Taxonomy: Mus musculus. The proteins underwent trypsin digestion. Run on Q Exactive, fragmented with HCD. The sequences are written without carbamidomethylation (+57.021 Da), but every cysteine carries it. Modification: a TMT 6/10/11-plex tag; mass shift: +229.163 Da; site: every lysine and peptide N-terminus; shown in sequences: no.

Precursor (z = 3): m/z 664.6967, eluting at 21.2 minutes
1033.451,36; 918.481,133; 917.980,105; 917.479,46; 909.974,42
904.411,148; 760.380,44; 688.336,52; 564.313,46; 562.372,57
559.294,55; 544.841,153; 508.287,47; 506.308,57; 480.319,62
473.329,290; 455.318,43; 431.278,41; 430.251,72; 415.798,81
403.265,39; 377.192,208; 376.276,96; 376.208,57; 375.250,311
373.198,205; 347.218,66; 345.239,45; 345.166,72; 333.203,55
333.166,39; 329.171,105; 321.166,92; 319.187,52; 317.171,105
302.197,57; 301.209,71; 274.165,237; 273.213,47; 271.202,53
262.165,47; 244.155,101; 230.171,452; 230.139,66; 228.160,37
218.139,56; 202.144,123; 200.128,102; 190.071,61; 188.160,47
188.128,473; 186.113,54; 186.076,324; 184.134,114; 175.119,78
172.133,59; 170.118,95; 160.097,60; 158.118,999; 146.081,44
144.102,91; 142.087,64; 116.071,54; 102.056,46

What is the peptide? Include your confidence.
AEEETDEEKPK, probability 99%

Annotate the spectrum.
- immonium E, 102.056
- cleaved tag, 230.171
- a1, 273.213
- b1, 301.209
- y1, 376.276
- y3++, 415.798
- b2, 430.251
- y2-H2O, 455.318
- y2, 473.329
- y4++, 480.319
- y5++, 544.841
- b3, 559.294
- b4, 688.336
- b9++, 760.380
- b6, 904.411
- b7, 1033.451